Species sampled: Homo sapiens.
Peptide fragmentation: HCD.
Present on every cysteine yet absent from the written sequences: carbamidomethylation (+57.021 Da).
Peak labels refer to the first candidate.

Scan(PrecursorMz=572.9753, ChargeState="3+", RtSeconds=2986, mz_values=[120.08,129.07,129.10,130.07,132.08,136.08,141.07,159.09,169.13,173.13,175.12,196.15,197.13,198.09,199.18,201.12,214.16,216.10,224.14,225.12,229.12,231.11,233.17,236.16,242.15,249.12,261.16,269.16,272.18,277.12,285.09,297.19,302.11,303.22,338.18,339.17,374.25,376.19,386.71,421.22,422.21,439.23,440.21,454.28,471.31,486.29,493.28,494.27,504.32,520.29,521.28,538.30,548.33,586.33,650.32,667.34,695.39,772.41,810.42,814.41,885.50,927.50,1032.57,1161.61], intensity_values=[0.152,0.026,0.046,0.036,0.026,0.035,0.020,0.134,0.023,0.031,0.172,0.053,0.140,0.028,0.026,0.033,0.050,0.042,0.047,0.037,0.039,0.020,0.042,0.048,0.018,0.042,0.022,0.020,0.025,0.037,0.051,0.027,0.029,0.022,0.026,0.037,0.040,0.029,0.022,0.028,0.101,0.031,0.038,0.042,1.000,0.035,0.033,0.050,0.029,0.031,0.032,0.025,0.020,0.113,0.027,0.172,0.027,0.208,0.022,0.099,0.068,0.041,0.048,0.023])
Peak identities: Imm-F at 120.08, Imm-W at 159.09, internal TV-CO at 173.13, y1 at 175.12, internal NT-H2O at 198.09, internal TV at 201.12, a2 at 214.16, internal NT at 216.10, b2-H2O at 224.14, b2-NH3 at 225.12, internal VE at 229.12, internal FL-CO at 233.17, y4 2+ at 236.16, b2 at 242.15, internal EF-CO at 249.12, internal FL at 261.16, internal EF at 277.12, internal PAK at 297.19, internal WD at 302.11, y2 at 303.22, b3-H2O at 338.18, b3-NH3 at 339.17, y3 at 374.25, internal VEF at 376.19, y6 2+ at 386.71, b4-H2O at 439.23, b4-NH3 at 440.21, y4-NH3 at 454.28, y4 at 471.31, b5-H2O at 538.30, y5 at 586.33, b6-H2O at 667.34, y6 at 772.41, b7-H2O at 814.41, y7 at 885.50, b8-H2O at 927.50, y8 at 1032.57, y9 at 1161.61
Candidate peptides:
1) QLNTVEFLWDPAKR | 99%
Formula: C79H121N21O22
Calculated mass: 1715.8995 Da
Precursor mass error: +2.7 ppm
Matched intensity: 76%
Backbone bonds with an ion: 10 of 13
Species: Homo sapiens
Residues the ladder does not order: Q1-L2, N3-V5